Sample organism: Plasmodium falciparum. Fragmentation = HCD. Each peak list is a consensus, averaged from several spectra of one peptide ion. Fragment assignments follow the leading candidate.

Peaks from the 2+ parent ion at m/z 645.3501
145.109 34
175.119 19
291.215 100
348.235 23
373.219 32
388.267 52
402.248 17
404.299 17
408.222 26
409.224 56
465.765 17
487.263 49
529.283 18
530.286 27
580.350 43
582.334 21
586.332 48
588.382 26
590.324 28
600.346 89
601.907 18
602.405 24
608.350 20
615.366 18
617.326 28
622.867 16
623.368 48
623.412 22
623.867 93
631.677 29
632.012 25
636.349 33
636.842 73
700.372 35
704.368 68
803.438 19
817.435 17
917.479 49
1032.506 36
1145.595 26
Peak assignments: 145.109 (tag ion), 175.119 (y1), 373.219 (b2), 487.263 (b3), 586.332 (b4), 590.324 (y5), 636.349 (parent-H2O^2), 636.842 (parent-NH3^2), 700.372 (b5), 704.368 (y6), 803.438 (y7), 917.479 (y8), 1032.506 (y9)
Peptide candidates:
#1 (itraq4)-LDNVNSVTQR: 0.99
Chemical formula: C50[13C]3H92N17[15N]O19
Explained intensity: 36%
Bond coverage: 6 of 9
Order taken from the database: S6-Q9